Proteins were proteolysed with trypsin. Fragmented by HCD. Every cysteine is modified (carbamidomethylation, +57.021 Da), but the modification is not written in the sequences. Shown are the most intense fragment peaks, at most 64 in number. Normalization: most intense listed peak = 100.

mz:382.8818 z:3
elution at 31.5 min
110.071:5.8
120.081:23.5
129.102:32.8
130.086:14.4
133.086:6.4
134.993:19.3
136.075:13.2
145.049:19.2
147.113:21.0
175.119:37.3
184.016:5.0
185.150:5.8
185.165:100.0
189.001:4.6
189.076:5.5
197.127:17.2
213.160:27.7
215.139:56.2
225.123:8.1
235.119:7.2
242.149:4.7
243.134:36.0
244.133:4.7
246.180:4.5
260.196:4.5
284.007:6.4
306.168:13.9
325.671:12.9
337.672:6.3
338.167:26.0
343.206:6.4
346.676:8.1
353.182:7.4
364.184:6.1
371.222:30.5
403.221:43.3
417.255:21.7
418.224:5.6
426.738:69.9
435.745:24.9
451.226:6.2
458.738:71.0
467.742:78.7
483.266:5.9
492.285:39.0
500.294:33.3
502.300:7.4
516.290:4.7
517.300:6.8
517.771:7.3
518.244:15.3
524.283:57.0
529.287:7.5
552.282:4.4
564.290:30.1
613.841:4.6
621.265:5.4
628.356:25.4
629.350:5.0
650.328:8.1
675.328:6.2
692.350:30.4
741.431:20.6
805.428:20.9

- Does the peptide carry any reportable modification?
  Yes. Modification(s): oxidation on M6.

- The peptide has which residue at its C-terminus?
  Arginine (R)

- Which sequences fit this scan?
  VLELQM(+15.99)NKR
Estimated probability: 99%
Next best: none

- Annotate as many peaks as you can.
  175.119: y1
185.165: a2
213.160: b2
215.139: int. LE-CO
225.123: int. LE-H2O
242.149: int. LQ
243.134: int. LE
338.167: y5-NH3++
346.676: y5++
371.222: y6-CH4SO++
403.221: y6++
417.255: y3
435.745: y7-CH4SO++
458.738: y7-H2O++
467.742: y7++
492.285: y8-CH4SO++
500.294: y4-CH4SO
524.283: y8++
564.290: y4
628.356: y5-CH4SO
675.328: y5-NH3
692.350: y5
741.431: y6-CH4SO
805.428: y6

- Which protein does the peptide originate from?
  NADPH oxidase 1 (NOX1, Q9Y5S8), residues 307 to 315.

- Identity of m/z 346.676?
  The signal at m/z 346.676 corresponds to y5++, namely the last 5 residues (QMNKR), charge 2+.

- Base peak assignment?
  The peak at m/z 185.165 belongs to a2, i.e. the first 2 residues (VL), charge 1+, minus CO.

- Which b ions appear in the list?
  b2.